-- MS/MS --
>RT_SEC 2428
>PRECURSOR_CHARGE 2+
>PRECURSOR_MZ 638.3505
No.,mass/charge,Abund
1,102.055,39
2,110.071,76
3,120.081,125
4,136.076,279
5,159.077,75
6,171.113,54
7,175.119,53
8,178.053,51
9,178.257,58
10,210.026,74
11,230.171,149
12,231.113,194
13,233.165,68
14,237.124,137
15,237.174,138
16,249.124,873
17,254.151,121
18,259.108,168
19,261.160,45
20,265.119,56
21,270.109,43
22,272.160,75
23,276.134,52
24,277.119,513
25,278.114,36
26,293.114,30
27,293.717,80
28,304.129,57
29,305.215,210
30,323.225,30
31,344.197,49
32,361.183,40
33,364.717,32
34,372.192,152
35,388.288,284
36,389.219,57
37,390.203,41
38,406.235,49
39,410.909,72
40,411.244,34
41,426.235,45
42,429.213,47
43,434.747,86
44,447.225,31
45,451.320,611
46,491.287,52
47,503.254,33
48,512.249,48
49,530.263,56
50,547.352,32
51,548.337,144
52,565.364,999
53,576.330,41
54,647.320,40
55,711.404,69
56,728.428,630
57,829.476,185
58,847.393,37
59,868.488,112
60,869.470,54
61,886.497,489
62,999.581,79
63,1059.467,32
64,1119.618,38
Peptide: EFLGTYNK[+304.2071] - near certain
Elemental formula: C53[13C]7H91N11[15N]2O17 | Precursor mass error: +2.6 ppm | Bonds covered: 6 of 7 | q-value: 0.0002 | From protein: Mitochondrial import inner membrane translocase subunit Tim9 (Timm9, Q9WV98) | Organism: Mus musculus | Precursor neutral mass: 1274.686 Da
Peaks accounted for: a1 102.055, imm F 120.081, imm Y 136.076, int GT 159.077, int LG 171.113, int FL-CO 233.165, int TY-CO 237.124, a2 249.124, int LGT-H2O 254.151, b2-H2O 259.108, int FL 261.160, int TY 265.119, int LGT 272.160, b2 277.119, int YN 278.114, cleaved tag 305.215, b3-H2O 372.192, b3 390.203, y4-H2O++ 406.235, b4-H2O 429.213, y5-H2O++ 434.747, b4 447.225, y1 451.320, y6-H2O++ 491.287, b5-H2O 530.263, y2-H2O 547.352, y2-NH3 548.337, y2 565.364, y3-NH3 711.404, y3 728.428, y4 829.476, y5-H2O 868.488, y5-NH3 869.470, y5 886.497, y6 999.581

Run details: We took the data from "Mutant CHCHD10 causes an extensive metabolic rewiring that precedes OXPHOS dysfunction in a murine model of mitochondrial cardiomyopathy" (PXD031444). Taxon: Mus musculus. Conditions of this sample: material: heart. Protease for the digest: trypsin. Instrument and fragmentation method: Orbitrap Fusion Lumos, HCD.